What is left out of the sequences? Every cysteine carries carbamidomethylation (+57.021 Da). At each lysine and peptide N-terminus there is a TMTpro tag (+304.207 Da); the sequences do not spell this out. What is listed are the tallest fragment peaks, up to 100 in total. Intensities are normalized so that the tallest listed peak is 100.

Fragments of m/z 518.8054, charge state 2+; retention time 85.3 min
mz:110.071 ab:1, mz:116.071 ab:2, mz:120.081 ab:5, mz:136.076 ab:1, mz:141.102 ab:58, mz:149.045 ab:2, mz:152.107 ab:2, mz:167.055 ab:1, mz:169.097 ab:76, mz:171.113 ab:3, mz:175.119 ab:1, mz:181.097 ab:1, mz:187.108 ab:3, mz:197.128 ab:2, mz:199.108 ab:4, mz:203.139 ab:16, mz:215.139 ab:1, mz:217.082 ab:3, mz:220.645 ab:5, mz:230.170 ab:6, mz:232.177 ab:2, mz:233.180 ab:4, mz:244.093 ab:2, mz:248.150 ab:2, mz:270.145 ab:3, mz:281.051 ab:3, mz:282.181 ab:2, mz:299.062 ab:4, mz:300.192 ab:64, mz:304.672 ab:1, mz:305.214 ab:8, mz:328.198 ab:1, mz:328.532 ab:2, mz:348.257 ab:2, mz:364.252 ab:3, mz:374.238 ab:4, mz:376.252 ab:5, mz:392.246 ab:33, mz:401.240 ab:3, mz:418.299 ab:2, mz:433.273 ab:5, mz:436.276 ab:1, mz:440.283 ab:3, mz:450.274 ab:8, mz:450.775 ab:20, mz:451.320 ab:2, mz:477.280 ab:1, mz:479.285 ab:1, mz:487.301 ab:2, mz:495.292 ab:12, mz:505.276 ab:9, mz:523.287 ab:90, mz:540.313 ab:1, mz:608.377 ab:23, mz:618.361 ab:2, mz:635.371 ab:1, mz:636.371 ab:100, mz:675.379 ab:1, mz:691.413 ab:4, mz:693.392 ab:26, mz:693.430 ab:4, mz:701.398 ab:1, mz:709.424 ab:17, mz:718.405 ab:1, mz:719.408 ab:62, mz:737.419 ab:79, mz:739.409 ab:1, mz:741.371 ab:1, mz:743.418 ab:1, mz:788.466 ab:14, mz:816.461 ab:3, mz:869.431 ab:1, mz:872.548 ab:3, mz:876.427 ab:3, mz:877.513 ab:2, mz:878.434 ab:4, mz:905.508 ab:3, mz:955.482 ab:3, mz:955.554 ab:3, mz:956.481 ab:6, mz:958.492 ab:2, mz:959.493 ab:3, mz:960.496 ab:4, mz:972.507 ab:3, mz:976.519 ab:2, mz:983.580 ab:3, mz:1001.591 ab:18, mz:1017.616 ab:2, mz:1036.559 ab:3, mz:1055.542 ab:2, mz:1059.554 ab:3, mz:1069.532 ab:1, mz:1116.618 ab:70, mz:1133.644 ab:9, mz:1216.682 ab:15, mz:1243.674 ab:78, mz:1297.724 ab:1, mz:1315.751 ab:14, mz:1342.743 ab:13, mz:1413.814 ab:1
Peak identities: 203.139 is y2 +AL | 300.192 is y3 +P | 401.240 is y4 +T | 392.246 is b1 +S | 523.287 is b2 +M | 636.371 is b3 +L | 737.419 is b4 +T | 905.508 is b6 +PA | 282.181 is y3-H2O | 505.276 is b2-H2O | 618.361 is b3-H2O | 719.408 is b4-H2O | 816.461 is b5-H2O | 364.252 is a1 | 495.292 is a2 | 608.377 is a3 | 709.424 is a4 | 877.513 is a6 | 141.102 is int. PA-CO | 169.097 is int. PA | 171.113 is int. TP-CO | 181.097 is int. TP-H2O | 197.128 is int. LT-H2O | 199.108 is int. TP | 215.139 is int. LT | 270.145 is int. TPA | 305.214 is whole tag
Call: SMLTPAL
How sure: 99%
Elemental formula: C40[13C]7H82N8[15N]2O13S
Monoisotopic mass: 1035.5959 Da
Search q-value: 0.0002
Source protein: Serine hydrolase RBBP9 (Rbbp9, O88350)
Protein positions: 180-186
Neutral mass: 1035.596 Da
Order not shown by the fragments: none

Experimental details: The sample was taken from Rattus norvegicus. The sample: material: hippocampus; time: aged (70 weeks old at start); tmt mix: ethanol gavage and water gavage rats; fraction: 8. Enzymatic digestion was performed using trypsin. Data were collected on Q Exactive HF.